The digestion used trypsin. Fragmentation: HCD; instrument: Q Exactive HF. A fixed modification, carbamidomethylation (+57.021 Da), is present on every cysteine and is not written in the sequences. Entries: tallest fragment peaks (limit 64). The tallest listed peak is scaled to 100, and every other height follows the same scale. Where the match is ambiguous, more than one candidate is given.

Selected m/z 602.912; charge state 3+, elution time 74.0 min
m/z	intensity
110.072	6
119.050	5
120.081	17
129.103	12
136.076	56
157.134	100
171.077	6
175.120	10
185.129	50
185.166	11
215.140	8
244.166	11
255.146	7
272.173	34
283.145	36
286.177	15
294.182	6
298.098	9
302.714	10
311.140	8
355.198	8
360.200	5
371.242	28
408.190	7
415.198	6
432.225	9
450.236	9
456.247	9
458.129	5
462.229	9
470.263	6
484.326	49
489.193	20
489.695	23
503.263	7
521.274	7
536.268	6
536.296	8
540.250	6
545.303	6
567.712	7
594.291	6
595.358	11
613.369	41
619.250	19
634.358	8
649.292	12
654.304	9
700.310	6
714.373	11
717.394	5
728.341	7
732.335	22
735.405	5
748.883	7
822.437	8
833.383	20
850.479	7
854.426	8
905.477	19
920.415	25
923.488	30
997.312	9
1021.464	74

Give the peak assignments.
175.120 y1 +R | 272.173 y2 +P | 371.242 y3 +V | 484.326 y4 +I | 613.369 y5 +E | 311.140 b2 +YF | 255.146 y2-NH3 | 595.358 y5-H2O | 1021.464 y8-H2O | 997.312 b7-H3PO4 | 283.145 a2 | 458.129 internal CHC | 110.072 imm(H) | 120.081 imm(F) | 136.076 imm(Y)

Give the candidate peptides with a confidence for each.
YFCHCCS(+79.97)VEIVPR
Conf.: very strong

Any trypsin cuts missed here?
No.

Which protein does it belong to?
E3 ubiquitin-protein ligase RNF126 (RNF126, Q9BV68), residues 11 to 23.

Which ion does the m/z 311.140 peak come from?
The annotation at m/z 311.140 is b2, which stands for the first 2 residues (YF), charge 1+.

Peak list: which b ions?
b2.